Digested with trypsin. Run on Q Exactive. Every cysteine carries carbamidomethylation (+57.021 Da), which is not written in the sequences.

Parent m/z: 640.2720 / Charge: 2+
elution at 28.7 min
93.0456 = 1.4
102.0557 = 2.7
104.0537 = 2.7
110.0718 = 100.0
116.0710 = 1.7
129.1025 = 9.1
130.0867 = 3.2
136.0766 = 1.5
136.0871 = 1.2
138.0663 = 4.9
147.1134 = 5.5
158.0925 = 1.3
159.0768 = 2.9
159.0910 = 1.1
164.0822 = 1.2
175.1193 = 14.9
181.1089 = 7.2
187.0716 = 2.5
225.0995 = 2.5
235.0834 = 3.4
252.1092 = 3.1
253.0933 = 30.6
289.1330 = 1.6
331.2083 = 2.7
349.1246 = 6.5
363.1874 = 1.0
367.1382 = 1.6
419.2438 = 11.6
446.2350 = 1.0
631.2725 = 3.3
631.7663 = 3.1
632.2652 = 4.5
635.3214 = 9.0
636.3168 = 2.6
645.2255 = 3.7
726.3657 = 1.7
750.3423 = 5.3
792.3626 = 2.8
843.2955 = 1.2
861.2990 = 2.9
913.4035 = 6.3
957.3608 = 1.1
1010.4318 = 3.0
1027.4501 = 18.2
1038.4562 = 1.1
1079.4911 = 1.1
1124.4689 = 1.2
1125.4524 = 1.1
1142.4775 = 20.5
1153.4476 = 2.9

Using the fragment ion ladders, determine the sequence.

For the precursor at m/z 640.2720 in charge state 2+, the neutral mass is 1278.529 Da.

y series | from C-terminus | start H2O + H+ (19.018):
y1 175.1193: +156.1015 = R
y3 419.2438: +244.1245 = a gap that fits F + P, or L/I + M (order open)
y5 635.3214: +216.0776 = a gap that fits D + T, or E + S (order open)
y6 750.3423: +115.0209 = D
y7 913.4035: +163.0612 = Y
y8 1027.4501: +114.0466 = N
y9 1142.4775: +115.0274 = D
From the last y ion to the intact peptide (MH+): 137.06 = H

b series, read from the N-terminus, beginning at a proton (1.007):
b2 253.0933: +252.0860 = a gap that fits D + H (order open)
b3 367.1382: +114.0449 = N
b5 645.2255: +278.0873 = a gap that fits D + Y, or M + M(+15.99) (order open)
b7 861.2990: +216.0735 = a gap that fits D + T, or E + S (order open)
Gap between the last b ion and the whole peptide (MH+, less water): 400.23 = residues left unassigned

Result: HDNYD{216.0735}{244.1245}R, incomplete where a mass is shown.

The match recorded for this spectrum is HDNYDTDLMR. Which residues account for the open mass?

Gap 216.0735 -> TD (216.075)
Gap 244.1245 -> LM (244.125)
Total: 1278.530 Da calculated, 1278.529 Da from the precursor.

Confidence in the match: secure, 99%
Fragment assignments: 104.0537 immonium M; 110.0718 immonium H; 136.0766 immonium Y; 158.0925 y(1)-NH3; 175.1193 y(1); 225.0995 a(2); 235.0834 b(2)-H2O; 253.0933 b(2); 289.1330 y(2)-NH3; 349.1246 b(3)-H2O; 367.1382 b(3); 419.2438 y(3); 631.2725 precursor-H2O^2; 631.7663 precursor-NH3^2; 632.2652 precursor-NH3^2 iso1; 635.3214 y(5); 645.2255 b(5); 750.3423 y(6); 843.2955 b(7)-H2O; 861.2990 b(7); 913.4035 y(7); 957.3608 b(8)-NH3; 1010.4318 y(8)-NH3; 1027.4501 y(8); 1124.4689 y(9)-H2O; 1125.4524 y(9)-NH3; 1142.4775 y(9)